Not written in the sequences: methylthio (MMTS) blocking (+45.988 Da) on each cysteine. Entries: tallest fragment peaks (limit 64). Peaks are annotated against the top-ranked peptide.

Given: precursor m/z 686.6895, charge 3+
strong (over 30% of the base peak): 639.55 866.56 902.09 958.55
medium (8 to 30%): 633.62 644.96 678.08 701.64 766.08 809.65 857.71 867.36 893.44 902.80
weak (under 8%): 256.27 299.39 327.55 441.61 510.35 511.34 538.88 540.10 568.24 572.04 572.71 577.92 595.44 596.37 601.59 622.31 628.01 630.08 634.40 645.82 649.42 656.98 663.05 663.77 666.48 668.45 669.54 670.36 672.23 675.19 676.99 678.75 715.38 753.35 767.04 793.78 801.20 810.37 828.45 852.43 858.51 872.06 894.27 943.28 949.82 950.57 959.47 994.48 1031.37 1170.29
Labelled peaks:
902.09 → y16^2+
639.55 → y17^3+
866.56 → y15^2+
958.55 → y17^2+
809.65 → y14^2+
766.08 → y13^2+
701.64 → y12^2+
857.71 → y15-H2O^2+
644.96 → y11^2+
538.88 → y9^2+
595.44 → y10^2+
828.45 → b16^2+
256.27 → b3
Matches:
1. AAIANSEIVIGHVNEHMPR, 99%
Mods: none | Molecular formula: C88H144N28O27S | Theoretical neutral mass: 2057.0476 Da | Intensity explained: 66% | Bond coverage: 10 of 18 | From protein: Acetyl-CoA hydrolase (BEMITA_LOCUS14144, A0A9P0AP05) | Residues: 188-206 | Taxon: Bemisia tabaci

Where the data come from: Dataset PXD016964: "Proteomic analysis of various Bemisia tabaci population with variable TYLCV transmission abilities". Source species: Bemisia tabaci. Whole-body proteomes of nine laboratory-reared whitefly populations from two cryptic species (MEAM1 and MED) differing in their ability to transmit Tomato yellow leaf curl virus were compared. The aim was to find insect and bacterial symbiont proteins associated with efficient virus transmission, with three biological and three technical replicates per population. Sample details: material: whole adult insects; medium: cotton seedlings. The protein sample was treated with trypsin for digestion. What were the spectra measured on? LTQ Orbitrap Velos. Fragment m/z values are accurate only to about 0.5.